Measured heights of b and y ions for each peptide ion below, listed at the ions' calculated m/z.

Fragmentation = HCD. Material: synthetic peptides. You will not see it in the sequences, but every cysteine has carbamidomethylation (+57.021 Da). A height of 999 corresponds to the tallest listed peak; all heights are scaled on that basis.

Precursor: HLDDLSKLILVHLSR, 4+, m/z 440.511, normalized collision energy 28
BEGIN PEAKS
  (175.12,81) <y1>
  (251.15,342) <b2>
  (256.65,868) <y4²⁺>
  (262.15,293) <y2>
  (306.18,177) <y5²⁺>
  (317.54,11) <y8³⁺>
  (341.16,15) <b6²⁺>
  (360.24,163) <y9³⁺>
  (362.73,312) <y6²⁺>
  (366.18,123) <b3>
  (375.24,999) <y3>
  (389.25,194) <y10³⁺>
  (405.21,31) <b7²⁺>
  (419.27,420) <y7²⁺>
  (426.95,671) <y11³⁺>
  (461.75,212) <b8²⁺>
  (462.27,201) <b12³⁺>
  (465.29,154) <y12³⁺>
  (475.81,538) <y8²⁺>
  (481.20,982) <b4>
  (499.96,19) <b13³⁺>
  (503.63,186) <y13³⁺>
  (512.29,880) <y4>
  (518.30,317) <b9²⁺>
  (539.86,272) <y9²⁺>
  (541.33,291) <y14³⁺>
  (574.84,207) <b10²⁺>
  (583.37,241) <y10²⁺>
  (594.29,355) <b5>
  (611.36,379) <y5>
  (624.37,181) <b11²⁺>
  (639.92,14) <y11²⁺>
  (681.32,261) <b6>
  (692.90,26) <b12²⁺>
  (697.43,30) <y12²⁺>
  (724.45,344) <y6>
  (754.94,55) <y13²⁺>
  (809.42,84) <b7>
  (837.53,105) <y7>
  (922.50,27) <b8>
  (950.61,66) <y8>
  (1035.58,18) <b9>
END PEAKS

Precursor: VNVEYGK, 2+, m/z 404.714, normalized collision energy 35
BEGIN PEAKS
  (147.11,282) <y1>
  (204.13,616) <y2>
  (214.12,588) <b2>
  (313.19,24) <b3>
  (367.20,999) <y3>
  (496.24,379) <y4>
  (595.31,392) <y5>
  (605.29,56) <b5>
  (709.35,489) <y6>
END PEAKS

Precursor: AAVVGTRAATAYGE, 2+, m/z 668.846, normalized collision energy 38
BEGIN PEAKS
  (143.08,427) <b2>
  (148.06,681) <y1>
  (205.08,999) <y2>
  (242.15,920) <b3>
  (328.20,22) <b7²⁺>
  (341.22,77) <b4>
  (363.72,15) <b8²⁺>
  (368.15,271) <y3>
  (398.24,20) <b5>
  (399.24,9) <b9²⁺>
  (439.18,19) <y4>
  (449.76,10) <b10²⁺>
  (470.23,4) <y9²⁺>
  (485.28,14) <b11²⁺>
  (499.29,12) <b6>
  (655.39,140) <b7>
  (726.43,63) <b8>
  (797.46,135) <b9>
  (838.41,49) <y8>
  (898.51,234) <b10>
  (939.45,89) <y9>
  (969.55,574) <b11>
  (996.47,607) <y10>
  (1095.54,426) <y11>
  (1132.61,119) <b12>
  (1189.63,51) <b13>
  (1194.61,67) <y12>
  (1265.65,6) <y13>
END PEAKS

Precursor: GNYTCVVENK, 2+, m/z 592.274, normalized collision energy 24
BEGIN PEAKS
  (147.11,604) <y1>
  (172.07,460) <b2>
  (261.16,721) <y2>
  (335.14,341) <b3>
  (390.20,423) <y3>
  (489.27,846) <y4>
  (506.74,442) <y8²⁺>
  (588.34,506) <y5>
  (748.37,999) <y6>
  (849.41,494) <y7>
  (1012.48,491) <y8>
END PEAKS

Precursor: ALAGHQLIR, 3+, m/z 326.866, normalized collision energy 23
BEGIN PEAKS
  (175.12,40) <y1>
  (185.13,89) <b2>
  (256.17,9) <b3>
  (288.20,27) <y2>
  (333.71,302) <y5²⁺>
  (362.22,174) <y6²⁺>
  (397.74,999) <y7²⁺>
  (401.29,52) <y3>
  (454.28,174) <y8²⁺>
  (529.35,170) <y4>
  (666.40,18) <y5>
  (723.43,32) <y6>
  (794.46,6) <y7>
END PEAKS

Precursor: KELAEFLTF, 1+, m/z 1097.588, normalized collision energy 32
BEGIN PEAKS
  (258.14,314) <b2>
  (371.23,395) <b3>
  (442.27,506) <b4>
  (571.31,507) <b5>
  (718.38,999) <b6>
  (831.46,966) <b7>
  (932.51,540) <b8>
END PEAKS

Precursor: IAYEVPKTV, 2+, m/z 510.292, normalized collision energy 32
BEGIN PEAKS
  (118.09,38) <y1>
  (185.13,396) <b2>
  (219.13,64) <y2>
  (347.23,56) <y3>
  (348.19,69) <b3>
  (418.23,163) <y7²⁺>
  (444.28,999) <y4>
  (477.23,65) <b4>
  (543.35,342) <y5>
  (576.30,20) <b5>
  (672.39,217) <y6>
  (835.46,510) <y7>
  (902.50,24) <b8>
  (906.49,346) <y8>
END PEAKS

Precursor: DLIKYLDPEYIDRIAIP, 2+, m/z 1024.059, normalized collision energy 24
BEGIN PEAKS
  (116.07,11) <y1>
  (229.12,68) <b2>
  (229.15,17) <y2>
  (342.20,74) <b3>
  (470.30,18) <b4>
  (569.38,40) <y5>
  (633.36,92) <b5>
  (746.44,86) <b6>
  (853.46,92) <y14²⁺>
  (861.47,351) <b7>
  (874.47,42) <b14²⁺>
  (909.99,190) <b15²⁺>
  (910.00,190) <y15²⁺>
  (958.52,33) <b8>
  (960.55,18) <y8>
  (966.53,999) <b16²⁺>
  (966.55,999) <y16²⁺>
  (1186.65,285) <y10>
  (1301.67,37) <y11>
  (1414.76,16) <y12>
  (1577.82,17) <y13>
END PEAKS

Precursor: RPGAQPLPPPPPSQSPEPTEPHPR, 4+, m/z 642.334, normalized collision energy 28
BEGIN PEAKS
  (175.12,30) <y1>
  (253.65,39) <y4²⁺>
  (255.64,188) <b5²⁺>
  (272.17,43) <y2>
  (304.17,633) <b6²⁺>
  (360.71,237) <b7²⁺>
  (382.22,30) <b4>
  (409.23,289) <y3>
  (409.24,289) <b8²⁺>
  (417.22,301) <y7²⁺>
  (457.76,139) <b9²⁺>
  (506.28,247) <y4>
  (506.29,247) <b10²⁺>
  (510.28,844) <b5>
  (519.25,28) <y14³⁺>
  (530.26,172) <y9²⁺>
  (551.61,76) <y15³⁺>
  (573.78,51) <y10²⁺>
  (583.96,57) <y16³⁺>
  (616.31,418) <y17³⁺>
  (635.33,42) <y5>
  (637.81,63) <y11²⁺>
  (720.42,895) <b7>
  (729.85,120) <y13²⁺>
  (736.37,38) <y6>
  (778.38,373) <y14²⁺>
  (817.47,25) <b8>
  (826.90,652) <y15²⁺>
  (833.43,273) <y7>
  (875.43,497) <y16²⁺>
  (923.96,999) <y17²⁺>
  (1059.52,80) <y9>
END PEAKS